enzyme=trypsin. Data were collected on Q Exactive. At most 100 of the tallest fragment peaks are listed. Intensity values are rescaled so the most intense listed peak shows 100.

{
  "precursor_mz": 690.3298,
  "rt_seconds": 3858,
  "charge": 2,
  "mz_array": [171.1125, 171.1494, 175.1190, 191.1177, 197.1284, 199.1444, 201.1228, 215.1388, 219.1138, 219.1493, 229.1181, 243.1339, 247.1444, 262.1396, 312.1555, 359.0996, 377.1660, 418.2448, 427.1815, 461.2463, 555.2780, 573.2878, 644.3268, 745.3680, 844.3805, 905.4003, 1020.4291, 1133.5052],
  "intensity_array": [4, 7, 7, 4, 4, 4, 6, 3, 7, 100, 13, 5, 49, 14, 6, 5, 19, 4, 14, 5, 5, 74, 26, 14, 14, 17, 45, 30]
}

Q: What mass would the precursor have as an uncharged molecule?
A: 1378.645 Da, i.e. (m/z − 1.00728) × 2.

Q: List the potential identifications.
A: FVIDC[Carbamidomethyl]TAPVDDK 99%

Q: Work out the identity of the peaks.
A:
| m/z | ion |
|---|---|
| 219.1493 | a2 |
| 573.2878 | y5 |
| 247.1444 | b2 |
| 1020.4291 | y9 |
| 1133.5052 | y10 |
| 644.3268 | y6 |
| 377.1660 | y3 |
| 905.4003 | y8 |
| 427.1815 | int. PVDD |
| 745.3680 | y7 |
| 262.1396 | y2 |
| 229.1181 | int. ID |
| 312.1555 | int. PVD |
| 201.1228 | int. ID-CO |
| 555.2780 | y5-H2O |
| 197.1284 | int. PV |